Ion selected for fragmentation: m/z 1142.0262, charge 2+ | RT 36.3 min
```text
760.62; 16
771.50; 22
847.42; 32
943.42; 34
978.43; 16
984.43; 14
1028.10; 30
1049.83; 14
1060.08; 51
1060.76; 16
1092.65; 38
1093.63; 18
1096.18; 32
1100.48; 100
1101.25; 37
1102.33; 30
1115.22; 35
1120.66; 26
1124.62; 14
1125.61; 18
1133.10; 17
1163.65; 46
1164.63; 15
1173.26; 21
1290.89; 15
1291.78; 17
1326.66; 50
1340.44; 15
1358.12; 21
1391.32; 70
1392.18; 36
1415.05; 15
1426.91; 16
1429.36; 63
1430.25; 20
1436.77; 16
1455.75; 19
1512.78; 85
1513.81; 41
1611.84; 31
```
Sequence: DISLDQVGEYANMSSYYLSK (prob. 99%)
Mods: none
Error: -1.5 ppm
Observed mass: 2282.038 Da
Stretches of unproven order: D1-I2, S3-Q6, S15-K20
Identified fragments: 760.62 is y6, 847.42 is y7, 978.43 is y8, 1092.65 is y9, 1163.65 is y10, 1326.66 is y11, 1455.75 is y12, 1512.78 is y13, 1611.84 is y14, 1028.10 is y18^2, 771.50 is b7, 1120.66 is b10, 1436.77 is b13, 1133.10 is parent-18^2, 1093.63 is y9 iso1, 1164.63 is y10 iso1, 1513.81 is y13 iso1

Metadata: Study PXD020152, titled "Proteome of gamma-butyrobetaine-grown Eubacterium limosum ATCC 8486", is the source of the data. Biological source: Eubacterium limosum. Experimental condition: strain: ATCC 8486; genome: CP019962.1; material: cells; treatment: gamma-butyrobetaine as growth substrate; dose: 50 mM; medium: defined anaerobic low salt medium. The protein sample was treated with trypsin for digestion. MS used: Orbitrap Fusion. Fragments were measured at unit resolution, so match them within 0.5 m/z.